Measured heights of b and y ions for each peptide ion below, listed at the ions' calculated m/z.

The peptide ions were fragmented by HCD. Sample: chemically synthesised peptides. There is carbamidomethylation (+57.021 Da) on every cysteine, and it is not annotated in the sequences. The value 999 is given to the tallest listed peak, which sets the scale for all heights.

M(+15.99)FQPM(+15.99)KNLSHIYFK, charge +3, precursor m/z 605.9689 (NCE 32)
147.1128 509 y_1
294.1812 410 y_2
295.1111 400 b_2
354.1974 100 y_5++
397.7134 60 y_6++
423.1697 470 b_3
454.2554 50 y_7++
457.2445 519 y_3
511.2769 70 y_8++
570.3286 230 y_4
575.3244 50 y_9++
623.7890 130 b_10++
648.8421 190 y_10++
680.3311 130 b_11++
697.3685 999 y_11++
707.3875 280 y_5
761.8627 60 b_12++
794.4196 470 y_6
834.9319 50 y_13++
907.5036 190 y_7
909.3958 60 b_7
1021.5466 200 y_8
1109.5118 40 b_9
1149.6415 130 y_9

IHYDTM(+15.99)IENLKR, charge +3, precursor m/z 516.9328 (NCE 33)
175.1190 619 y_1
208.6526 20 y_3++
251.1503 999 b_2
265.6741 90 y_4++
303.2139 270 y_2
315.6477 20 b_5++
330.1954 60 y_5++
386.7374 90 y_6++
389.1654 100 b_6++
414.2136 100 b_3
416.2980 210 y_3
460.2551 100 y_7++
510.7790 310 y_8++
529.2405 70 b_4
530.3409 769 y_4
567.2502 10 b_9++
568.2924 170 y_9++
630.2882 180 b_5
649.8241 460 y_10++
659.3835 789 y_5
718.3536 110 y_11++
772.4676 380 y_6
777.3236 250 b_6
890.4077 50 b_7
919.5030 50 y_7
1020.5507 40 y_8
1133.4932 10 b_9
1135.5776 40 y_9

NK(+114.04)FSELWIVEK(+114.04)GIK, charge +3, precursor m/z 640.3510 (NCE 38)
147.1128 240 y_1
260.1969 70 y_2
317.2183 260 y_3
357.1881 170 b_2
394.2372 20 y_6++
504.2565 150 b_3
559.3562 450 y_4
591.2885 60 b_4
688.3988 509 y_5
720.3311 170 b_5
787.4672 999 y_6
833.4152 410 b_6
900.5513 490 y_7
1019.4945 210 b_7
1086.6306 140 y_8
1132.5786 30 b_8
1199.7147 20 y_9

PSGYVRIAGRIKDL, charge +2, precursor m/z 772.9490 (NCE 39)
185.0921 191 b_2
242.1135 319 b_3
375.2238 149 y_3
405.1768 234 b_4
504.2453 64 b_5
529.2987 383 b_10++
585.8408 85 b_11++
649.8882 893 b_12++
660.3464 191 b_6
701.4304 170 y_6
707.4017 999 b_13++
772.4676 914 y_7
844.4676 85 b_8
885.5516 234 y_8

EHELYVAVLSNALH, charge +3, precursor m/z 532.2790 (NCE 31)
156.0768 509 y_1
267.1088 100 b_2
269.1608 180 y_2
327.6821 100 y_6++
340.1979 110 y_3
377.2163 10 y_7++
396.1514 140 b_3
421.7058 100 b_7++
454.2408 200 y_4
471.2400 20 b_8++
509.2354 220 b_4
541.2729 999 y_5
654.3569 729 y_6
672.2988 480 b_5
753.4254 180 y_7
771.3672 470 b_6
824.4625 120 y_8
842.4043 749 b_7
941.4727 240 b_8

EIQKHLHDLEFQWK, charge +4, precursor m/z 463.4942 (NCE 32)
147.1128 410 y_1
243.1339 102 b_2
304.6632 102 y_4++
333.1921 999 y_2
371.1925 128 b_3
443.7483 51 b_7++
461.2507 282 y_3
501.2618 538 b_8++
551.7695 26 y_8++
557.8038 205 b_9++
608.3191 794 y_4
622.3251 256 b_10++
695.8593 77 b_11++
737.3617 282 y_5
749.4304 26 b_6
850.4457 26 y_6
965.4727 51 y_7
1001.5163 26 b_8

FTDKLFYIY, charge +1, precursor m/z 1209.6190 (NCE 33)
249.1234 140 b_2
364.1503 160 b_3
492.2453 400 b_4
605.3293 999 b_5
752.3978 599 b_6
915.4611 410 b_7
1028.5452 230 b_8